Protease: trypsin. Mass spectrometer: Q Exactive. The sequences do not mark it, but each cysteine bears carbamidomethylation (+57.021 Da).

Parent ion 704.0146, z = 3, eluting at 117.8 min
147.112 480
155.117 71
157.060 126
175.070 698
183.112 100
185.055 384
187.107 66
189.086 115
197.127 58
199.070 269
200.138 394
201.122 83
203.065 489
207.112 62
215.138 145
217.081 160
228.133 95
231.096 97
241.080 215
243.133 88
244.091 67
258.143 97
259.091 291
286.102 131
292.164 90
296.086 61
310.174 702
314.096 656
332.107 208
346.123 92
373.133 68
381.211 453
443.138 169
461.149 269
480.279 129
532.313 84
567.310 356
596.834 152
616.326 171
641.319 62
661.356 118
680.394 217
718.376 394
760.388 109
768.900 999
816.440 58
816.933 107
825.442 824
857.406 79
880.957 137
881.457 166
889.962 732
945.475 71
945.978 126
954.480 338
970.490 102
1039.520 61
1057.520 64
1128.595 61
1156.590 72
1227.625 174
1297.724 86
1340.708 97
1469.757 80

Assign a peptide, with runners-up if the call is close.
1. DSEELTNEERNLLSVAYK | very strong, 99%

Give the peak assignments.
768.90 is y13^2 | 825.44 is y14^2 | 889.96 is y15^2 | 310.17 is y2 | 175.07 is a2 | 314.10 is b3-H2O | 203.07 is b2 | 147.11 is y1 | 381.21 is y3 | 718.38 is y12^2 | 200.14 is int. NL-CO | 185.06 is b2-H2O | 567.31 is y5 | 954.48 is y16^2 | 259.09 is int. EE | 461.15 is b4 | 199.07 is int. SE-H2O | 680.39 is y6 | 241.08 is int. EE-H2O | 332.11 is b3 | 443.14 is b4-H2O | 881.46 is y15-NH3^2 | 217.08 is int. SE | 596.83 is y10^2 | 215.14 is int. LT | 880.96 is y15-H2O^2 | 480.28 is y4 | 945.98 is y16-NH3^2 | 661.36 is y11^2 | 189.09 is int. SE-CO | 760.39 is y13-NH3^2 | 816.93 is y14-NH3^2 | 183.11 is int. LS-H2O | 258.14 is int. SVA | 231.10 is int. EE-CO | 228.13 is int. NL | 346.12 is int. SEE | 292.16 is y2-H2O | 243.13 is int. EL | 532.31 is y9^2 | 201.12 is int. LS | 945.48 is y16-H2O^2 | 373.13 is int. NEE | 244.09 is int. NE | 187.11 is int. SV | 197.13 is int. LT-H2O | 816.44 is y14-H2O^2

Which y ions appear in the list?
y1, y2, y3, y4, y5, y6, y9, y10, y11, y12, y13, y14, y15 and y16.

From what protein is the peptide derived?
Tyrosine 3-monooxygenase/tryptophan 5-monooxygenase activation protein, beta polypeptide like (LOC115567184, A0A671V5M6), residues 35 to 52.

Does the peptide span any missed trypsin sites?
1: after R10.